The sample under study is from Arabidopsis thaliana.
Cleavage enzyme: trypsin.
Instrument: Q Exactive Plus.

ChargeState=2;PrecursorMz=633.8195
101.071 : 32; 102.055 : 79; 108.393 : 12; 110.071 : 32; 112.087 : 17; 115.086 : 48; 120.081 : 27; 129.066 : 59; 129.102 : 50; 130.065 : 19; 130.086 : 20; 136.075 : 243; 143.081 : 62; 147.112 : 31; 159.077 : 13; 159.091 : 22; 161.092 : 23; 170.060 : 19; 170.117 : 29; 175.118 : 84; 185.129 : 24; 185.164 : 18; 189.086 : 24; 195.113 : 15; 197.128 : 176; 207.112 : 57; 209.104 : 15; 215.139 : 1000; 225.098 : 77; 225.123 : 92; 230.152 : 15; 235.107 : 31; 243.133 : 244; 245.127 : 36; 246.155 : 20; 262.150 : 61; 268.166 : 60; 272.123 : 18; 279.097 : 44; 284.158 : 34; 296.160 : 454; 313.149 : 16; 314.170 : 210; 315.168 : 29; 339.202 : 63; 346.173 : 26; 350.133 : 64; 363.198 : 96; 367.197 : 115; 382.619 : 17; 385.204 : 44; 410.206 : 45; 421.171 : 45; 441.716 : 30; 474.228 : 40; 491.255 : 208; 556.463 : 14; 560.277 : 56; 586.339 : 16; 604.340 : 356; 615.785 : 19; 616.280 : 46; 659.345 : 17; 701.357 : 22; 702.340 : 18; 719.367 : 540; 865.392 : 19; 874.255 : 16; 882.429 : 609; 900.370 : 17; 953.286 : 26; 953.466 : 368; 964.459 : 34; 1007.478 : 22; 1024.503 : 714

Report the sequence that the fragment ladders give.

The precursor ion (m/z 633.8195, charge 2+) has a neutral mass of 1265.624 Da.

Here is the y series, read from the C-terminus and starting from water plus a proton (19.018):
y1 175.118: +156.100 = R
y2 262.150: +87.032 = S
y3 363.198: +101.048 = T
y4 491.255: +128.057 = Q
y5 604.340: +113.085 = L/I
y6 719.367: +115.027 = D
y7 882.429: +163.062 = Y
y8 953.466: +71.037 = A
y9 1024.503: +71.037 = A
Subtract the last y ion from the whole peptide (MH+): 242.13 = a gap (could be E + L/I, or K + N, in either order)

b ladder, starting at 1.007 for a proton, read from the N-terminus:
b2 243.133: +242.126 = a gap (could be E + L/I, or K + N, in either order)
b3 314.170: +71.037 = A
b4 385.204: +71.034 = A

Putting the steps together: [gap 242.126]AAYDLQTSR. This is not a full sequence. L stands for leucine or isoleucine, which have the same mass.

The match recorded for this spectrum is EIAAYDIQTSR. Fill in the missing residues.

242.126 Da is EI, whose residues add up to 242.127.
Calculated mass 1265.625 Da; observed 1265.624 Da.

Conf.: near certain
Fragment assignments: 101.07: imm Q; 102.06: a1; 112.09: imm R-NH3; 115.09: internal AA-CO; 136.08: imm Y; 143.08: internal AA; 161.09: internal TS-CO; 175.12: y1; 185.13: internal IA; 189.09: internal TS; 207.11: internal AY-CO; 215.14: a2; 225.12: b2-H2O; 235.11: internal AY; 243.13: b2; 245.13: y2-NH3; 262.15: y2; 279.10: internal YD; 296.16: b3-H2O; 314.17: b3; 346.17: y3-NH3; 350.13: internal AYD; 363.20: y3; 367.20: b4-H2O; 385.20: b4; 421.17: internal AAYD; 441.72: y7++; 474.23: y4-NH3; 491.26: y4; 604.34: y5; 701.36: y6-H2O; 702.34: y6-NH3; 719.37: y6; 882.43: y7; 953.47: y8; 1007.48: y9-NH3; 1024.50: y9